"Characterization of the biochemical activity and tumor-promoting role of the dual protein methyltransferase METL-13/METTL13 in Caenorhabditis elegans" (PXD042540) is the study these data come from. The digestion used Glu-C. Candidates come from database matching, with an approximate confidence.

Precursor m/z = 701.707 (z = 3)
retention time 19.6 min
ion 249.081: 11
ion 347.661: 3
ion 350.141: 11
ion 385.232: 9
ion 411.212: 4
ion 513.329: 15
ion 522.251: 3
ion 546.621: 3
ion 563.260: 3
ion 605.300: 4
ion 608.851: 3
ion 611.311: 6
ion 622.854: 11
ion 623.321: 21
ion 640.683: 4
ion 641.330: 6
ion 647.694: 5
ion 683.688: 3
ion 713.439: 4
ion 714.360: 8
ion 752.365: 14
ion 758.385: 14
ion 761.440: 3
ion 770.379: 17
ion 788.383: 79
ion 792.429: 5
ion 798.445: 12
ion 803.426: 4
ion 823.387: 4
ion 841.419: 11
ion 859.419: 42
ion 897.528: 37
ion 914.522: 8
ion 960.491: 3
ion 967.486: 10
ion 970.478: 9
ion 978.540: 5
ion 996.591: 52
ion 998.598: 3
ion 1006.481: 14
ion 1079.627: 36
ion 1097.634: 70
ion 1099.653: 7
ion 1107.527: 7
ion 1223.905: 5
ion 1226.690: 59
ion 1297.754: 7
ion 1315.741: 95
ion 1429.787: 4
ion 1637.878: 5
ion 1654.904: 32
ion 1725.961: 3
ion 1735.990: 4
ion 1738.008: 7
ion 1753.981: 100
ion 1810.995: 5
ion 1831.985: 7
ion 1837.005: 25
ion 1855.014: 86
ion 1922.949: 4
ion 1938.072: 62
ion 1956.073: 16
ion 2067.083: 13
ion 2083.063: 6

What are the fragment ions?
563.260 [y(5)] | 788.383 [y(7) +PQ] | 859.419 [y(8) +A] | 1006.481 [y(9) +F] | 1107.527 [y(10) +T] | 1831.985 [y(17)] | 798.445 [b(8)] | 897.528 [b(9) +V] | 996.591 [b(10) +V] | 1097.634 [b(11) +T] | 622.854 [b(12) 2+ +F] | 1315.741 [b(13) +A] | 1654.904 [b(16) +PQN] | 1753.981 [b(17) +V] | 1855.014 [b(18) +T] | 1956.073 [b(19) +T] | 978.540 [b(19) 2+] | 770.379 [y(7)-H2O] | 841.419 [y(8)-H2O] | 1079.627 [b(11)-H2O] | 1226.690 [b(12)-H2O] | 1297.754 [b(13)-H2O] | 1637.878 [b(16)-NH3] | 1735.990 [b(17)-H2O] | 1837.005 [b(18)-H2O] | 1938.072 [b(19)-H2O] | 1725.961 [a(17)] | 641.330 [int. PQNVTT]

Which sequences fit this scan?
TGIIKPGMVVTFAPQNVTTE - 0.99

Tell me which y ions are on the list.
y5, y7, y8, y9, y10 and y17.

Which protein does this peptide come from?
Elongation factor 1-alpha (eef-1A.1, P53013), residues 269 to 288.

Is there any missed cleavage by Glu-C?
No, none.

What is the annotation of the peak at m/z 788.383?
m/z 788.383 is due to y(7), that is, the last 7 residues (PQNVTTE), charge 1+.